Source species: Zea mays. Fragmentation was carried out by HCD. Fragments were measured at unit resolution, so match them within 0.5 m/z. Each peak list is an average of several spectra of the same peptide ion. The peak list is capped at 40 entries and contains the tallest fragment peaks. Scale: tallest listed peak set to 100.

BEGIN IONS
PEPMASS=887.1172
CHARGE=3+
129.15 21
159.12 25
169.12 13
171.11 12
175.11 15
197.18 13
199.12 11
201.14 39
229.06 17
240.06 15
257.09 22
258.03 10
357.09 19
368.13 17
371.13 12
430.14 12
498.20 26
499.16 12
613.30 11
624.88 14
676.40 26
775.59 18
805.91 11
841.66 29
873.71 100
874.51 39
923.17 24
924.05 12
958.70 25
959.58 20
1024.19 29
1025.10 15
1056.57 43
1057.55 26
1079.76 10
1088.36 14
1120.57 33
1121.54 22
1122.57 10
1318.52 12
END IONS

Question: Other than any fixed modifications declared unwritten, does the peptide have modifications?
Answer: Yes, the peptide carries oxidation on M15.

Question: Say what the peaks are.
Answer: 159.12 [immonium W]; 175.11 [y1]; 201.14 [a2]; 229.06 [b2]; 357.09 [b3]; 613.30 [b5]; 624.88 [y11 2+]; 676.40 [y6]; 775.59 [y13 2+]; 873.71 [y15 2+]; 923.17 [y16 2+]; 958.70 [y17 2+]; 1024.19 [y18 2+]; 1088.36 [y19 2+]; 1120.57 [y10]; 1121.54 [y10 iso1]

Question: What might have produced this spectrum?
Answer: DIQQQMAVPVWDKPM[Oxidation]SLPGYIAR, near certain

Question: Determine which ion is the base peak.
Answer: The ion y15 2+ accounts for m/z 873.71: the last 15 residues (PVWDKPMSLPGYIAR), charge 2+.

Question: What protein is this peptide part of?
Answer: Acetolactate synthase 1, chloroplastic (ALS1, Q41768), residues 225 to 247.